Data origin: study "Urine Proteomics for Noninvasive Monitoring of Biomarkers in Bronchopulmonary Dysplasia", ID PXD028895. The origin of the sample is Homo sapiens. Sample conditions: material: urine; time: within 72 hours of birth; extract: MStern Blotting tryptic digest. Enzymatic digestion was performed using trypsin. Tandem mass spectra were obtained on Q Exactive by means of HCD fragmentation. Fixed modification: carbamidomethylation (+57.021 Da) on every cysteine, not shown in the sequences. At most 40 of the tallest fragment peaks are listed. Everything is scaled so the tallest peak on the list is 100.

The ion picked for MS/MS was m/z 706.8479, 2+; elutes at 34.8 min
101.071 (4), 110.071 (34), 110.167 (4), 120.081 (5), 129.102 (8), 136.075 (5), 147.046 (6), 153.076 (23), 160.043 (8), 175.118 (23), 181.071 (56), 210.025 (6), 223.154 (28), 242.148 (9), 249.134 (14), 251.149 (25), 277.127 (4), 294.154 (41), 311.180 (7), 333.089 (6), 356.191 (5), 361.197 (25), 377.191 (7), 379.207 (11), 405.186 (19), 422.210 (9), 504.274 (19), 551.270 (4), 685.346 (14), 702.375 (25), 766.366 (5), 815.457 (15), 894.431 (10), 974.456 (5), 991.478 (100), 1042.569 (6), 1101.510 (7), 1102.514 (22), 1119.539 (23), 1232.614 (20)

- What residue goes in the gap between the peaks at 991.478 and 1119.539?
  The distance between the peaks is 128.061, which fits the residue mass of glutamine (Q), 128.059.

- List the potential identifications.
  (+43.01)-HIQPGAFDTLDR
Confidence: 85%

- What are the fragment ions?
  y9 991.48
b1 181.07
b2 294.15
imm H 110.07
a1 153.08
y10 1119.54
y1 175.12
y10-NH3 1102.51
y11 1232.61
b3-NH3 405.19
y4 504.27
y8 894.43
int IQ 242.15
b3 422.21
imm F 120.08
y9-NH3 974.46
y6 766.37
imm Q 101.07
y10-H2O++ 551.27

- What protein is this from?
  Vasorin (VASN, Q6EMK4), residues 138 to 149.

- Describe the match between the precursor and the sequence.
  The computed m/z is 706.8495; the error is therefore -2.2 ppm.

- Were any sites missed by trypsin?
  No.